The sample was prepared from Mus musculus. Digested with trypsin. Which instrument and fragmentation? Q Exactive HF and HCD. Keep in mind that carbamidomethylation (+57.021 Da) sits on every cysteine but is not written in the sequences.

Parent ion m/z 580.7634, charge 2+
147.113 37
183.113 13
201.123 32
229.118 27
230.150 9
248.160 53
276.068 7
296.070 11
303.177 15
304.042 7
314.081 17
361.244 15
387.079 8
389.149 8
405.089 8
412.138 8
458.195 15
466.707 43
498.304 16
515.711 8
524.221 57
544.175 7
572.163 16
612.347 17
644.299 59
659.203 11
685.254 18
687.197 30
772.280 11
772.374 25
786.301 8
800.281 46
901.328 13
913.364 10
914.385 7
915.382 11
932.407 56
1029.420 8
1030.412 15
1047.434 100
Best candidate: IDCCNHITK
Confidence in the match: 99%
Alternatives: nothing close
Elemental formula: C46H77N15O16S2
Calculated mass: 1159.5114 Da
Matched intensity: 70%
Bond coverage: 8 of 8
Organism: Mus musculus
Neutral mass: 1159.512 Da
Peak assignments: 147.113: y1; 248.160: y2; 361.244: y3; 498.304: y4; 612.347: y5; 772.374: y6; 932.407: y7; 466.707: y7(2+); 1047.434: y8; 524.221: y8(2+); 229.118: b2; 389.149: b3; 800.281: b6; 913.364: b7; 230.150: y2-18; 915.382: y7-17; 458.195: y7-17(2+); 1029.420: y8-18; 1030.412: y8-17; 515.711: y8-17(2+); 201.123: a2; 412.138: internal-CNH